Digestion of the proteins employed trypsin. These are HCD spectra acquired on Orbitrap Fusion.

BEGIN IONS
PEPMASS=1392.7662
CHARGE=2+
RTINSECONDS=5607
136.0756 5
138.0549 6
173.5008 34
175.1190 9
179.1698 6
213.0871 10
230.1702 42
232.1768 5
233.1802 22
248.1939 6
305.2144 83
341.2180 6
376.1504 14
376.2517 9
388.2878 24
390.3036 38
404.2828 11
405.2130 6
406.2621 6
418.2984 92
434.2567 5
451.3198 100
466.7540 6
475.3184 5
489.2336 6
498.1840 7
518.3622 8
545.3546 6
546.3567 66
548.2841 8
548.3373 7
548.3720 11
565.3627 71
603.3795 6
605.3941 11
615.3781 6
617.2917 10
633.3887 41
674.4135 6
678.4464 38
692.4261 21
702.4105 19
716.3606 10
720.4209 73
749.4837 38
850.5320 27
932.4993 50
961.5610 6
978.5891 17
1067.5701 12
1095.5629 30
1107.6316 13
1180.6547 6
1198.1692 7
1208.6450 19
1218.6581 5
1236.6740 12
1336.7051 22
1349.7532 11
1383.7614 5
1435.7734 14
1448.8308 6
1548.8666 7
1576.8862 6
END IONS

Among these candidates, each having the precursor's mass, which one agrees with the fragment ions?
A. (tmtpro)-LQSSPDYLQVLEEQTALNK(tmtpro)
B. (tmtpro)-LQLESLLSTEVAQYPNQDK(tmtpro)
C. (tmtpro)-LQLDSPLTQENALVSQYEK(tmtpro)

A, which is (tmtpro)-LQSSPDYLQVLEEQTALNK(tmtpro). Matched b and y fragment ions: 21 for A, 3 for B and 3 for C.

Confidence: 99%
Fragment annotation:
451.32  y1
418.30  b1
305.21  tag ion
720.42  b4
565.36  y2
546.36  b2
932.50  b6
633.39  b3
390.30  a1
749.48  y4
678.45  y3
1095.56  b7
850.53  y5
1336.71  b9
692.43  a4
1208.65  b8
702.41  b4-H2O
978.59  y6
376.15  int(PDY)
1435.77  b10
1107.63  y7
1236.67  y8
1067.57  y16-H2O(2+)
1349.75  y9
605.39  a3
213.09  int(PD)
617.29  int(PDYLQ)
716.36  int(PDYLQV)
518.36  a2
548.34  y2-NH3
1548.87  b11
341.22  int(LQV)
1448.83  y10
1576.89  y11
1180.65  a8
489.23  int(PDYL)
961.56  y6-NH3
615.38  b3-H2O
405.21  int(YLQ)
136.08  immonium Y
1383.76  precursor-H2O(2+)
1218.66  y8-H2O